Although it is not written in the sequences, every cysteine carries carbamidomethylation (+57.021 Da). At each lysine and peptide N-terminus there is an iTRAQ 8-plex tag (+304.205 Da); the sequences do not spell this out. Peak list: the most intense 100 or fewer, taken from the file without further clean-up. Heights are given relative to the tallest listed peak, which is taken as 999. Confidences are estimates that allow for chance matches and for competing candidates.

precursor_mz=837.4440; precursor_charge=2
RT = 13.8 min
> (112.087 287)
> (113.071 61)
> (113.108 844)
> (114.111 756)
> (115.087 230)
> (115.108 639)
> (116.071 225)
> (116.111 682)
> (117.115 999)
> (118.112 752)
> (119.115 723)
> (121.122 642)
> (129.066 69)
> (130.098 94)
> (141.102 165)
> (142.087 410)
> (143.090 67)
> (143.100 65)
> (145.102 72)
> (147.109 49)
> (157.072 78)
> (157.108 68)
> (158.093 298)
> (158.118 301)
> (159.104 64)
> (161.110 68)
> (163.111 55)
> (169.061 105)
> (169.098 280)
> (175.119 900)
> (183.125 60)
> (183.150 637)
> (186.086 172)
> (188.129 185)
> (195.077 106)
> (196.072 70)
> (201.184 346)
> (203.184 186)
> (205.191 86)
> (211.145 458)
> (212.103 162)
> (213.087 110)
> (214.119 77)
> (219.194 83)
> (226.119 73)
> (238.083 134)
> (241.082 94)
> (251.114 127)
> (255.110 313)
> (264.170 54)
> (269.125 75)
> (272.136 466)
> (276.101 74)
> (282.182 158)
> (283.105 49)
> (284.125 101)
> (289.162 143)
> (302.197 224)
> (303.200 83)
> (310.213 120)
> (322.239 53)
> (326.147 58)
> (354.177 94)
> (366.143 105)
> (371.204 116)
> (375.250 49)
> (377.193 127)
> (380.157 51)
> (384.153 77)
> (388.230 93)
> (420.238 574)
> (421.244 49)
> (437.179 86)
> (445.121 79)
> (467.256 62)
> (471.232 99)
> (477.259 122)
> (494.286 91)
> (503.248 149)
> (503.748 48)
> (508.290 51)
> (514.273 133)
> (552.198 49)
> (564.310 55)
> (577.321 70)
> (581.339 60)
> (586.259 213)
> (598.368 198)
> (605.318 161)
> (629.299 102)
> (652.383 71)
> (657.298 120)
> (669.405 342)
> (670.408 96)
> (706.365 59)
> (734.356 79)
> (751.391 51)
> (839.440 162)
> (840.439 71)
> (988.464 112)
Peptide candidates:
- DGQERDAPIVNR	99%
Chemical formula: C62[13C]7H116N23[15N]O24
Monoisotopic mass: 1672.8800 Da
Cleavages seen: 9 of 11
Protein: Fibronectin (Fn1, P04937)
Annotated peaks:
112.087	imm R-NH3
113.108	reporter ion
114.111	reporter ion
115.108	reporter ion
116.111	reporter ion
117.115	reporter ion
118.112	reporter ion
119.115	reporter ion
121.122	reporter ion
157.108	y1-H2O
158.093	y1-NH3
175.119	y1
272.136	y2-NH3
282.182	int API
284.125	int DAP
289.162	y2
310.213	int PIV
371.204	y3-NH3
388.230	y3
420.238	b1
421.244	b1 isotope
471.232	int GQER
477.259	b2
503.248	b6++
503.748	b6++ isotope
577.321	a3
581.339	y5-NH3
598.368	y5
605.318	b3
652.383	y6-NH3
669.405	y6
670.408	y6 isotope
706.365	a4
734.356	b4
988.464	b6-NH3

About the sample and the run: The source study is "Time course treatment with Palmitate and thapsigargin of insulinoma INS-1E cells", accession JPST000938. The sample originates from Rattus rattus. Rat INS-1E insulinoma cells were treated with palmitate or thapsigargin over a time course (0, 4, 16, 24 h) in biological duplicate, each set labelled with iTRAQ 8-plex. The study maps the beta-cell proteome response to lipotoxicity and ER stress. Conditions of this sample: material: INS-1E insulinoma cells; strain: INS-1E. Enzyme used for proteolysis: trypsin. Setup: LTQ Orbitrap Velos, HCD.